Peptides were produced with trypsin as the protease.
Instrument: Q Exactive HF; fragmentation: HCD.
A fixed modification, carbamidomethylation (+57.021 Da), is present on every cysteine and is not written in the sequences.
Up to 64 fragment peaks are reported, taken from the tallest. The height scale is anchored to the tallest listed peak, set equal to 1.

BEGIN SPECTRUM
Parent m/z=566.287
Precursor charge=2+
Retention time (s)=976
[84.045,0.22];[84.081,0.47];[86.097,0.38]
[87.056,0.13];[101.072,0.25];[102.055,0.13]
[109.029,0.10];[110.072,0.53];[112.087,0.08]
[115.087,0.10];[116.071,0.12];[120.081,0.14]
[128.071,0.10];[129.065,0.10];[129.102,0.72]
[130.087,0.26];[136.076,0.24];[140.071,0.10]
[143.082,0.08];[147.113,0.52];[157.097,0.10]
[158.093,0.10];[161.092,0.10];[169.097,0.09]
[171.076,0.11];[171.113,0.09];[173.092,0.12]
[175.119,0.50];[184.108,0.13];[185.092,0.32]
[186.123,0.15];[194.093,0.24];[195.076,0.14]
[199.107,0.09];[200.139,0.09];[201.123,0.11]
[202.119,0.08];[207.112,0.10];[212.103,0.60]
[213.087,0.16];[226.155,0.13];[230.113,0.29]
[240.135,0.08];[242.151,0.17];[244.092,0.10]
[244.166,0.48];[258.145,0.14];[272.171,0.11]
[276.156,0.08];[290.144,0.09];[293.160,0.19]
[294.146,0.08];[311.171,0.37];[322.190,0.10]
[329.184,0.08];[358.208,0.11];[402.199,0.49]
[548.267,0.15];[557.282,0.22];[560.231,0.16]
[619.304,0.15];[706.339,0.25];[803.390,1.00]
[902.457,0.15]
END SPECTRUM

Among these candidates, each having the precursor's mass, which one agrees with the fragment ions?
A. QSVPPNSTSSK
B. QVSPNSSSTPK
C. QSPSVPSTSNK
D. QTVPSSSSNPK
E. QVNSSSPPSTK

QTVPSSSSNPK, option D.

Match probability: 0.99
Fragment assignments: 84.045 immonium Q-NH3 | 84.081 immonium K-NH3 | 87.056 immonium N | 101.072 a1 | 129.102 y1-H2O | 130.087 y1-NH3 | 147.113 y1 | 157.097 internal PS-CO | 185.092 internal PS | 201.123 internal TV | 202.119 a2 | 212.103 b2-H2O | 213.087 b2-NH3 | 226.155 y2-H2O | 230.113 b2 | 244.166 y2 | 311.171 b3-H2O | 329.184 b3 | 358.208 y3 | 402.199 y8²⁺ | 557.282 p-H2O²⁺ | 560.231 internal PSSSSN | 619.304 y6 | 706.339 y7 | 803.390 y8 | 902.457 y9